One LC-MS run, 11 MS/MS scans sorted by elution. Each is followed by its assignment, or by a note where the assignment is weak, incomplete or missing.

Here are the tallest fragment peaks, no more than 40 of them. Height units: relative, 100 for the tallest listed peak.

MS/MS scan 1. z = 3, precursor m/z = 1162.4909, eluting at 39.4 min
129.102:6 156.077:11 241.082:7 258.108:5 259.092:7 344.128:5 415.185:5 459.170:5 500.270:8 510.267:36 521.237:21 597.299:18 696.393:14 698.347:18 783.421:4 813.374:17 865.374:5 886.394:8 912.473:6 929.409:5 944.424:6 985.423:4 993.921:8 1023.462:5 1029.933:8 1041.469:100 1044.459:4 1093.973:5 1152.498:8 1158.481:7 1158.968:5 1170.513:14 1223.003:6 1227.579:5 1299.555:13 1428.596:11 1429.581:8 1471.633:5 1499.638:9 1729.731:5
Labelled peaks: 156.077 = y1, 241.082 = int(EE-18), 258.108 = int(EQ), 259.092 = int(EE), 344.128 = int(PMD), 459.170 = int(EAEE), 500.270 = b4, 510.267 = y5, 521.237 = y10^2, 597.299 = y6, 696.393 = b6, 698.347 = y7, 783.421 = b7, 813.374 = y8, 865.374 = b15^2, 912.473 = b8, 929.409 = b16^2, 944.424 = y9, 993.921 = b17^2, 1023.462 = y10-18, 1041.469 = y10, 1093.973 = b19^2, 1152.498 = y11-18, 1158.481 = b20^2, 1170.513 = y11, 1223.003 = b21^2, 1227.579 = b11, 1299.555 = y12, 1428.596 = y13, 1471.633 = b13, 1499.638 = y14, 1729.731 = b15
Leading candidate: IKEEPVSEEGEEDEEQEAEEEPMDTSPSGLH, 99%
Molecular formula: C142H217N35O65S; Intensity explained: 89%; Source protein: DNA-directed RNA polymerase III subunit RPC5 (POLR3E, Q9NVU0); Location: 497-527

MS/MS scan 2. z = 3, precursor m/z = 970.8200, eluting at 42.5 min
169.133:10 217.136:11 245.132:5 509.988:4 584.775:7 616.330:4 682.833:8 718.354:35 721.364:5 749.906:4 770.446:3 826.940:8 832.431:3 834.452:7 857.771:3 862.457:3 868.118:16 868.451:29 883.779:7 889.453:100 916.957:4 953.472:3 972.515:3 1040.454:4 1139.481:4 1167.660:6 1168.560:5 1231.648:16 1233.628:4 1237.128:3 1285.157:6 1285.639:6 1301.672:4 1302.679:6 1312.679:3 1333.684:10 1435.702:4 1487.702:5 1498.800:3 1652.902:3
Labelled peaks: 217.136 = a2, 245.132 = b2, 616.330 = y11^2, 721.364 = y6, 749.906 = y14^2, 834.452 = y7, 862.457 = y16-18^2, 889.453 = y24^3, 1231.648 = y11, 1285.157 = y23^2, 1285.639 = y12-17, 1301.672 = y24-64^2, 1302.679 = y12, 1333.684 = y24^2, 1498.800 = y14
Leading candidate: LMPPSQEEEKDKPVAPSNVLSM[Oxidation]AQLR, 90%
Molecular formula: C124H208N34O42S2; Intensity explained: 51%; Source protein: DNA-directed RNA polymerase III subunit RPC5 (POLR3E, Q9NVU0); Location: 249-274

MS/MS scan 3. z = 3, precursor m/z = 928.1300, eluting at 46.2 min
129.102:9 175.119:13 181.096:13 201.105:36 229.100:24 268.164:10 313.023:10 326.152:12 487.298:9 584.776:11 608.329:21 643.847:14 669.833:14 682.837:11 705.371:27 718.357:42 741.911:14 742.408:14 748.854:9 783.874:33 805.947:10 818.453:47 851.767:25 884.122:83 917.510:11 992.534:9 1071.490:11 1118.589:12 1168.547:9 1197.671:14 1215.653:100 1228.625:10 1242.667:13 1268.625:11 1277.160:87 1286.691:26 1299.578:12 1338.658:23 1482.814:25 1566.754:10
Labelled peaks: 175.119 = y1, 201.105 = a2, 229.100 = b2, 268.164 = int(PVA), 326.152 = b3, 487.298 = y4, 608.329 = y11^2, 643.847 = y12^2, 705.371 = y6, 741.911 = y14^2, 742.408 = y14^2 13C, 783.874 = b14^2, 805.947 = y15^2, 818.453 = y7, 851.767 = y23^3, 884.122 = y24^3, 917.510 = y8, 1118.589 = y10, 1215.653 = y11, 1228.625 = y22^2, 1268.625 = y23-17^2, 1277.160 = y23^2, 1286.691 = y12, 1299.578 = b11, 1482.814 = y14, 1566.754 = b14
Leading candidate: MPPSQEEEKDKPVAPSNVLSMAQLR as its M+1 isotope, 90%
Molecular formula: C118H197N33O40S2; Intensity explained: 78%; Source protein: DNA-directed RNA polymerase III subunit RPC5 (POLR3E, Q9NVU0); Location: 250-274

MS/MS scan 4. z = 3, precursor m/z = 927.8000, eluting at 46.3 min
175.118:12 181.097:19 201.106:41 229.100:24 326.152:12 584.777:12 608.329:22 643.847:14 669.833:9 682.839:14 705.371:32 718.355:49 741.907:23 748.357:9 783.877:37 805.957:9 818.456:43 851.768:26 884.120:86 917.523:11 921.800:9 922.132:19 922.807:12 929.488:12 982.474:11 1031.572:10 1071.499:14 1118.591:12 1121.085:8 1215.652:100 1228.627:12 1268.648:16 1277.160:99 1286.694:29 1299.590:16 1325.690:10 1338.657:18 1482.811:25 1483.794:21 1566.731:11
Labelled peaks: 175.118 = y1, 201.106 = a2, 229.100 = b2, 326.152 = b3, 608.329 = y11^2, 643.847 = y12^2, 705.371 = y6, 741.907 = y14^2, 748.357 = b13^2, 783.877 = b14^2, 805.957 = y15^2, 818.456 = y7, 851.768 = y23^3, 884.120 = y24^3, 917.523 = y8, 921.800 = p-18^3, 922.132 = p-17^3, 982.474 = b18^2, 1031.572 = y9, 1118.591 = y10, 1121.085 = y20^2, 1215.652 = y11, 1228.627 = y22^2, 1268.648 = y23-17^2, 1277.160 = y23^2, 1286.694 = y12, 1299.590 = b11, 1325.690 = y24^2, 1482.811 = y14
Leading candidate: MPPSQEEEKDKPVAPSNVLSMAQLR, 99%
Molecular formula: C118H197N33O40S2; Intensity explained: 80%; Source protein: DNA-directed RNA polymerase III subunit RPC5 (POLR3E, Q9NVU0); Location: 250-274

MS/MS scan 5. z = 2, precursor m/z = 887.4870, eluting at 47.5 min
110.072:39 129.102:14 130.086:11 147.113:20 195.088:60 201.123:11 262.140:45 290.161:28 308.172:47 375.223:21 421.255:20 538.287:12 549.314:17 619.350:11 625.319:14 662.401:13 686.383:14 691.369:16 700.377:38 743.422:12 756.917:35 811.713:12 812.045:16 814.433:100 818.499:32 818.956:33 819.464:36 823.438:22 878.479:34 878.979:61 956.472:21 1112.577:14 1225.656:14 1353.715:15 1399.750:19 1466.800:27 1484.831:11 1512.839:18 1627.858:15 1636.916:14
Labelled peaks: 110.072 = Imm-H, 129.102 = y1-18, 130.086 = y1-17, 147.113 = y1, 195.088 = b2, 262.140 = y2, 290.161 = b3-18, 308.172 = b3, 375.223 = y3, 421.255 = b4, 538.287 = y4, 549.314 = b5, 625.319 = y5, 662.401 = b6, 691.369 = b12-18^2, 700.377 = b12^2, 756.917 = b13^2, 814.433 = b14^2, 818.499 = b7, 818.956 = y14^2, 819.464 = y14^2 13C, 878.479 = p-18^2, 878.979 = p-17^2, 956.472 = y8, 1112.577 = y9, 1225.656 = y10, 1353.715 = y11, 1399.750 = b12, 1466.800 = y12, 1484.831 = a13, 1512.839 = b13, 1627.858 = b14, 1636.916 = y14
Leading candidate: HGILQLRPSFSYLDK, 99%
Molecular formula: C82H128N22O22; Intensity explained: 90%; Source protein: DNA-directed RNA polymerase III subunit RPC5 (POLR3E, Q9NVU0); Location: 130-144

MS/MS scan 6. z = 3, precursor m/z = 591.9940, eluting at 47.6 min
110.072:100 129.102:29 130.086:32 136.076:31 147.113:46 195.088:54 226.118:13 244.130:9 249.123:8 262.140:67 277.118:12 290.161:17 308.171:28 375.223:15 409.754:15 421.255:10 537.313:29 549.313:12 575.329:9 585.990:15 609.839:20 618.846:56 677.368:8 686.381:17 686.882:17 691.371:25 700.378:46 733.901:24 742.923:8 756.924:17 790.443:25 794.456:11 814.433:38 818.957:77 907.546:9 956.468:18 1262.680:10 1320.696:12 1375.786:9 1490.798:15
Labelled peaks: 110.072 = Imm-H, 129.102 = y1-18, 130.086 = y1-17, 136.076 = Imm-Y, 147.113 = y1, 195.088 = b2, 244.130 = y2-18, 262.140 = y2, 290.161 = b3-18, 308.171 = b3, 375.223 = y3, 409.754 = b7^2, 421.255 = b4, 549.313 = b5, 575.329 = b10^2, 585.990 = p-18^3, 609.839 = b11-18^2, 618.846 = b11^2, 677.368 = y11^2, 691.371 = b12-18^2, 700.378 = b12^2, 733.901 = y12^2, 756.924 = b13^2, 790.443 = y13^2, 814.433 = b14^2, 818.957 = y14^2, 956.468 = y8
Leading candidate: HGILQLRPSFSYLDK, 99%
Molecular formula: C82H128N22O22; Intensity explained: 83%; Source protein: DNA-directed RNA polymerase III subunit RPC5 (POLR3E, Q9NVU0); Location: 130-144

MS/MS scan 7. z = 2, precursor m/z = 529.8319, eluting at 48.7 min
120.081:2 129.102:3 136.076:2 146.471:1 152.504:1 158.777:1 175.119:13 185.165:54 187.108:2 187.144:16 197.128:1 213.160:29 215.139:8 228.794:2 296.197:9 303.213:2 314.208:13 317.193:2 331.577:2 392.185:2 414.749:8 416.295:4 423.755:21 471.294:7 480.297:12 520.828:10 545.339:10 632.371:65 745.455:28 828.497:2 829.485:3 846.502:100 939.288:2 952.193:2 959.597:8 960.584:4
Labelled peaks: 175.119 = y1, 185.165 = a2, 187.144 = int(LT-28), 197.128 = int(LT-18), 213.160 = b2, 215.139 = int(LT), 296.197 = b3-18, 303.213 = y2, 314.208 = b3, 414.749 = y7-18^2, 416.295 = y3, 423.755 = y7^2, 471.294 = y8-18^2, 480.297 = y8^2, 520.828 = p-18^2, 545.339 = y4, 632.371 = y5, 745.455 = y6, 828.497 = y7-18, 846.502 = y7
Leading candidate: VLTLSELKR, 99%
Molecular formula: C47H87N13O14; Intensity explained: 92%; Source protein: DNA-directed RNA polymerase III subunit RPC5 (POLR3E, Q9NVU0); Location: 575-583

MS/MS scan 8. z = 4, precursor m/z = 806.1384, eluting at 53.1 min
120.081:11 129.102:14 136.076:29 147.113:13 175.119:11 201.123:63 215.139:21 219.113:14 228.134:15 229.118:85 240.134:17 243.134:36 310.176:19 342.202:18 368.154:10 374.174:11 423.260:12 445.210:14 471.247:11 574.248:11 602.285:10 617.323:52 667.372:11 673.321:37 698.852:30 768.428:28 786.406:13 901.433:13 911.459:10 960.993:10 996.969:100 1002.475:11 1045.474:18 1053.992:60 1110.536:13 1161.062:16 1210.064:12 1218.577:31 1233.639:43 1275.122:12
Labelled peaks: 136.076 = Imm-Y, 201.123 = a2, 215.139 = int(TL), 228.134 = int(LN), 229.118 = b2, 243.134 = int(EL), 342.202 = b3, 374.174 = int(LEM), 445.210 = int(LEMA), 471.247 = b4, 602.285 = b5, 673.321 = b6, 786.406 = b7, 901.433 = b8, 996.969 = y18^2, 1002.475 = b9, 1045.474 = y19-17^2, 1053.992 = y19^2, 1110.536 = y20^2, 1210.064 = y22-17^2, 1218.577 = y22^2, 1275.122 = y23^2
Leading candidate: VELEMAIDTLNPNYC[Carbamidomethyl]RSKGEQIALN[Deamidated]VDGA, 35%; VELEMAIDTLNPN[Deamidated]YC[Carbamidomethyl]RSKGEQIALNVDGA, 30%; VELEMAIDTLNPNYC[Carbamidomethyl]RSKGEQ[Deamidated]IALNVDGA, 20%
Source protein: DNA-directed RNA polymerase III subunit RPC5 (POLR3E, Q9NVU0); Location: 56-84

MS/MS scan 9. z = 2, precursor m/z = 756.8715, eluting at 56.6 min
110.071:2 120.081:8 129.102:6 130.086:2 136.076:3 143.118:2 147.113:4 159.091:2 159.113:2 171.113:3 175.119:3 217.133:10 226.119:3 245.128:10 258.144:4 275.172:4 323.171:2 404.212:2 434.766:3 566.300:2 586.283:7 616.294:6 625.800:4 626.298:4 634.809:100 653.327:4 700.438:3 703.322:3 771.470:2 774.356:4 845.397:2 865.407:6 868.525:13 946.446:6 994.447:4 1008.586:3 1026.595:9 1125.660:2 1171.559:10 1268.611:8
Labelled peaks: 120.081 = Imm-F, 129.102 = y1-18, 130.086 = y1-17, 147.113 = y1, 217.133 = a2, 226.119 = int(PQ), 245.128 = b2, 258.144 = y2-17, 275.172 = y2, 323.171 = int(PPQ), 404.212 = y3, 586.283 = y11^2, 616.294 = y5, 625.800 = y12-18^2, 626.298 = y12-17^2, 634.809 = y12^2, 703.322 = y6, 774.356 = y7, 845.397 = y8, 946.446 = y9, 1171.559 = y11, 1268.611 = y12
Leading candidate: PFPPQTAASPDEQK, 99%
Molecular formula: C67H101N17O23; Intensity explained: 75%; Source protein: DNA-directed RNA polymerase III subunit RPC5 (POLR3E, Q9NVU0); Location: 622-635

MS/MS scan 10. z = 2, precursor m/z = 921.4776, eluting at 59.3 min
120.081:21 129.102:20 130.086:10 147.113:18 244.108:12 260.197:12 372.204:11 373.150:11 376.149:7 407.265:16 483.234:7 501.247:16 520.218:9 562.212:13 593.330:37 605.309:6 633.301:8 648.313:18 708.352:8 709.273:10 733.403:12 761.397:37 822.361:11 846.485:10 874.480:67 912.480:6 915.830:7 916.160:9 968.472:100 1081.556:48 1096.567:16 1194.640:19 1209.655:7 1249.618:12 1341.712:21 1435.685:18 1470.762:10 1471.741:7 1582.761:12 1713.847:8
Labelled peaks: 120.081 = Imm-F, 129.102 = y1-18, 130.086 = y1-17, 147.113 = y1, 244.108 = int(GW), 260.197 = y2, 372.204 = b3, 373.150 = int(GWE), 376.149 = int(PYD), 407.265 = y3, 483.234 = b4-18, 501.247 = b4, 520.218 = int(GWEF), 562.212 = int(PYDGE), 593.330 = y5, 648.313 = b5, 708.352 = y6, 733.403 = a6, 761.397 = b6, 846.485 = a7, 874.480 = b7, 912.480 = p-18^2, 968.472 = y8, 1081.556 = y9, 1194.640 = y10, 1249.618 = b10, 1341.712 = y11, 1435.685 = b12, 1470.762 = y12, 1582.761 = b13, 1713.847 = y14
Leading candidate: KGWEFILPYDGEFIK, 99%
Molecular formula: C91H128N18O23; Intensity explained: 88%; Source protein: DNA-directed RNA polymerase III subunit RPC5 (POLR3E, Q9NVU0); Location: 396-410

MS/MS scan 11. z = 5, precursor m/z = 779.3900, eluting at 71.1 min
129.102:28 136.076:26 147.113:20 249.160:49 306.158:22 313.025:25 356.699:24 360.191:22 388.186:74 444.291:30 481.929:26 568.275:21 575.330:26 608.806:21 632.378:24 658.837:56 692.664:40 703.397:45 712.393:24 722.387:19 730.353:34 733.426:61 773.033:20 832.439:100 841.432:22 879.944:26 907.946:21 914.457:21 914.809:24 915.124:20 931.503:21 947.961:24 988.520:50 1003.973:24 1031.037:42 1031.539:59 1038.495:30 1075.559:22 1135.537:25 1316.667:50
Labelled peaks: 129.102 = y1-18, 136.076 = Imm-Y, 147.113 = y1, 658.837 = y13^2, 703.397 = y6, 730.353 = b12-18^2, 832.439 = y7, 931.503 = y8, 988.520 = y9, 1075.559 = y10, 1316.667 = y13
Leading candidate: LHYYGLRDSRSEHERQYLLC[Carbamidomethyl]PGSSGVENTELVK, 60%

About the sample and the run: The sample analysed here came from Homo sapiens. Precursors were fragmented using HCD.